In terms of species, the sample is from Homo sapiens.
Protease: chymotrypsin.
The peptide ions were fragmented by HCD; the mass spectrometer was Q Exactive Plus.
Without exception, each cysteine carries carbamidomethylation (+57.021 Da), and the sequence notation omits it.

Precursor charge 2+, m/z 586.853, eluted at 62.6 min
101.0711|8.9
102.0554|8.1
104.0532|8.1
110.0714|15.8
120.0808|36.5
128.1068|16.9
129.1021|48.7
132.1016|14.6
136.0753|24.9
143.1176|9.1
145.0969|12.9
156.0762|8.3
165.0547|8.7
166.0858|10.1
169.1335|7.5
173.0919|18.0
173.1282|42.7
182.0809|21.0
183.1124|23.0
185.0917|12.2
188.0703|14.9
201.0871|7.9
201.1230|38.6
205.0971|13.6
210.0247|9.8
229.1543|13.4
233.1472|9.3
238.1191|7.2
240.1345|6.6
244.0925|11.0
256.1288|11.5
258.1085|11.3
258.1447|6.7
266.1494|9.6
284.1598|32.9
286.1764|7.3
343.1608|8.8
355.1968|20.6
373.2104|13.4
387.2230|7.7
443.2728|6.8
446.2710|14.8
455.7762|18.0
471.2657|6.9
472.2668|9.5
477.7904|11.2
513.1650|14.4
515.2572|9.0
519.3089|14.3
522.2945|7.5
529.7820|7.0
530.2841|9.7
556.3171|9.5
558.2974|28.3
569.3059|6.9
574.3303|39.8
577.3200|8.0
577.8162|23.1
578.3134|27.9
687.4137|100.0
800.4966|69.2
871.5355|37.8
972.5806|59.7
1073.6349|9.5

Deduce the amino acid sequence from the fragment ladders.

Charge 2+ and m/z 586.853 put the neutral mass of the precursor at 1171.691 Da.

y series, read from the C-terminus, beginning at water plus a proton (19.018):
y1 132.1016: +113.0838 = L/I
y2 233.1472: +101.0456 = T
y4 446.2710: +213.1238 = tentatively G + R, or N + V, order unknown
y5 574.3303: +128.0593 = Q
y6 687.4137: +113.0834 = L/I
y7 800.4966: +113.0829 = L/I
y8 871.5355: +71.0389 = A
y9 972.5806: +101.0451 = T
y10 1073.6349: +101.0543 = T
Step from the final y ion to the whole peptide (MH+): 99.06 = V

b series (read from the N-terminus; start 1.007, a proton):
b2 201.1230: +200.1157 = tentatively L/I + S, or T + V, order unknown
b4 373.2104: +172.0874 = tentatively A + T, order unknown

From these steps alone: VTTALLQ[213.1238]TL. L = Leu or Ile.

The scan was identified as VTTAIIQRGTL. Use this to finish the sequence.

213.1238: RG, 213.123 by calculation
The whole peptide comes to 1171.692 Da, against 1171.691 measured.

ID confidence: 0.99
Annotated peaks: 101.07 immonium Q, 132.10 y1, 145.10 int(TA-CO), 173.09 int(TA), 173.13 a2, 183.11 b2-H2O, 201.12 b2, 233.15 y2, 284.16 b3-H2O, 286.18 int(TAI), 355.20 b4-H2O, 373.21 b4, 387.22 int(TTAI), 446.27 y4, 477.79 y9-H2O++, 556.32 y5-H2O, 574.33 y5, 687.41 y6, 800.50 y7, 871.54 y8, 972.58 y9, 1073.63 y10